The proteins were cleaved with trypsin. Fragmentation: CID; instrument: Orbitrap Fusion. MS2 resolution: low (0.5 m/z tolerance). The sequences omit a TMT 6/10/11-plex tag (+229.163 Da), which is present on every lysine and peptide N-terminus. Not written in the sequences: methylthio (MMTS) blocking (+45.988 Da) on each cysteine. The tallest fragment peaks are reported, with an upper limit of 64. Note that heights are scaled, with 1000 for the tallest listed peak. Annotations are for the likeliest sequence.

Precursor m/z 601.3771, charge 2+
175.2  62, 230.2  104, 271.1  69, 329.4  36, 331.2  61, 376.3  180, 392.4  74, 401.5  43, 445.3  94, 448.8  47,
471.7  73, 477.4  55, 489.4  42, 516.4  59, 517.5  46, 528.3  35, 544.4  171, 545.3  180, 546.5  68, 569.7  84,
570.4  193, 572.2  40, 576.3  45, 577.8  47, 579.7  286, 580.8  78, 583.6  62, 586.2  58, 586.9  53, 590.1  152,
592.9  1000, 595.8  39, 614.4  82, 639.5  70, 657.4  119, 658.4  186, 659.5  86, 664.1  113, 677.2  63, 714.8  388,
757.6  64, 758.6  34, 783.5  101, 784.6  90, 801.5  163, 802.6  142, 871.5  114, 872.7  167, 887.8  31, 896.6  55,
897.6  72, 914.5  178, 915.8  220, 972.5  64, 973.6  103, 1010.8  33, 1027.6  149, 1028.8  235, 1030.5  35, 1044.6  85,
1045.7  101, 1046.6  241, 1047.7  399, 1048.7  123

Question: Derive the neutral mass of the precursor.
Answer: The m/z less the proton mass (1.00728), all multiplied by 2, is 1200.740 Da.

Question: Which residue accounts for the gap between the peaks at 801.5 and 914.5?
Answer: Between the peaks lies a gap of 113.0, matching leucine or isoleucine (L/I), for which the residue mass is 113.1.

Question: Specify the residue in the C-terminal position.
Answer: R (arginine).

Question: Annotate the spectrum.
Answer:
175.2	y1+
545.3	y5+
658.4	y6+
757.6	y7+
871.5	y8+
331.2	b1+
445.3	b2+
544.4	b3+
657.4	b4+
801.5	b6+
914.5	b7+
1027.6	b8+
271.1	y2-NH3+
528.3	y5-NH3+
639.5	b4-H2O+
783.5	b6-H2O+
896.6	b7-H2O+
897.6	b7-NH3+
516.4	a3+
546.5	y5+ iso1
659.5	y6+ iso1
758.6	y7+ iso1

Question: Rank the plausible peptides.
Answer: TNVLGSILR - 99%

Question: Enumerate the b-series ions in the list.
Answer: b1, b2, b3, b4, b6, b7 and b8.